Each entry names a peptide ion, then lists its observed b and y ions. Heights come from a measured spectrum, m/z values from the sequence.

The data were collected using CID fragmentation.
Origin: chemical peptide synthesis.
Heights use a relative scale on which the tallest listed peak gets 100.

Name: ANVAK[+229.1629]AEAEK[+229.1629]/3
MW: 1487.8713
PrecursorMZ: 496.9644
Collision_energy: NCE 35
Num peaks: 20
186.087 10 b2
285.156 12 b3
288.681 1 y3 2+
353.203 2 y4 2+
356.193 7 b4
357.229 17 b5 2+
376.276 33 y1
388.721 3 y5 2+
392.748 19 b6 2+
457.269 78 b7 2+
505.318 47 y2
557.309 22 b9 2+
567.350 35 y6 2+
576.355 100 y3
602.869 60 y7 2+
652.403 11 y8 2+
705.398 31 y4
713.451 5 b5
776.435 24 y5
784.488 3 b6

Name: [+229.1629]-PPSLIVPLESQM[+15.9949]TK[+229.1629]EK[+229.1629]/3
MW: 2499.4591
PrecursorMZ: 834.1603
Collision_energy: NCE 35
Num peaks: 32
327.223 3 b1
376.276 64 y1
431.792 16 y3 2+
482.316 12 y4 2+
505.318 19 y2
511.308 12 b3
555.833 9 y5 2+
619.863 3 y6 2+
624.392 43 b4
663.379 41 y7 2+
727.900 7 y8 2+
737.476 100 b5
784.442 43 y9 2+
836.544 52 b6
862.576 14 y3
882.503 17 y11 2+
933.597 2 b7
939.045 17 y12 2+
963.624 31 y4
995.587 5 y13 2+
998.581 22 b14 2+
1039.103 14 y14 2+
1046.681 33 b8
1063.103 47 b15 2+
1087.629 40 y15 2+
1110.659 7 y5
1175.724 36 b9
1262.756 10 b10
1325.750 7 y7
1390.814 10 b11
1454.792 3 y8
1664.929 10 y10

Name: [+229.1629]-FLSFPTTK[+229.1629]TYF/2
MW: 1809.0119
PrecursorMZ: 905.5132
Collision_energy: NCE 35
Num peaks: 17
377.239 30 b1
490.323 30 b2
577.355 40 b3
690.918 27 b8 2+
724.423 35 b4
741.442 31 b9 2+
787.455 10 y4
821.476 2 b5
822.974 56 b10 2+
888.503 10 y5
922.524 6 b6
989.551 5 y6
1023.571 3 b7
1086.603 100 y7
1233.672 24 y8
1320.704 30 y9
1433.788 19 y10

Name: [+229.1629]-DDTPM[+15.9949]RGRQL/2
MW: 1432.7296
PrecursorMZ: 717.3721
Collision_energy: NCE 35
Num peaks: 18
345.197 32 b1
388.713 3 y6 2+
416.262 1 y3
437.240 1 y7 2+
460.224 100 b2
473.283 7 y4
481.234 1 b6 2+
487.764 34 y8 2+
545.277 79 y9 2+
561.272 6 b3
587.795 20 b8 2+
629.384 14 y5
651.825 21 b9 2+
658.325 2 b4
873.472 3 y7
961.461 3 b6
974.520 53 y8
1089.547 19 y9

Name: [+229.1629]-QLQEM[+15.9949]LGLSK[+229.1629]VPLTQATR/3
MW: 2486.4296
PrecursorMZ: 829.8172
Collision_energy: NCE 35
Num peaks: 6
665.406 25 y10 2+
728.414 25 b4
786.447 100 y7
801.968 50 b10 2+
851.502 50 b11 2+
1065.611 25 y17 2+

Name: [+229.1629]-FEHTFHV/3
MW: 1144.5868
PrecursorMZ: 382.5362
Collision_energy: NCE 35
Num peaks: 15
118.086 10 y1
252.134 2 y4 2+
255.145 8 y2
320.664 14 y5 2+
322.174 51 b3 2+
372.698 21 b4 2+
402.214 12 y3
446.232 8 b5 2+
503.261 33 y4
506.281 55 b2
514.761 100 b6 2+
640.320 1 y5
643.340 3 b3
744.388 3 b4
891.456 10 b5

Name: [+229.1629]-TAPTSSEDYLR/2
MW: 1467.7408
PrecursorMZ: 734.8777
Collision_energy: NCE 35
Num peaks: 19
288.203 1 y2
331.218 18 b1
402.255 27 b2
451.266 72 y3
534.254 1 y9 2+
566.293 19 y4
600.355 7 b4
687.387 7 b5
695.336 3 y5
774.419 5 b6
782.368 3 y6
869.400 6 y7
903.462 18 b7
970.448 4 y8
1018.489 100 b8
1067.500 65 y9
1138.537 27 y10
1181.552 16 b9
1294.636 18 b10

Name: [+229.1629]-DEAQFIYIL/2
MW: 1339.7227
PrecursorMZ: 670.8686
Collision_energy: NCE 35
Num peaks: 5
245.186 14 y2
408.249 36 y3
820.404 14 b5
933.488 100 b6
1096.551 79 b7

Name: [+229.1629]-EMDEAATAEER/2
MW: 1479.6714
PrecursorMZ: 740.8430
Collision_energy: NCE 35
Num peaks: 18
304.162 32 y2
359.213 12 b1
433.204 2 y3
490.253 9 b2
496.220 1 y9 2+
504.241 5 y4
605.280 100 b3
676.326 14 y6
734.323 18 b4
747.363 12 y7
805.360 15 b5
876.406 95 y8
977.445 16 b7
991.433 13 y9
1048.482 13 b8
1122.473 16 y10
1177.524 54 b9
1306.567 24 b10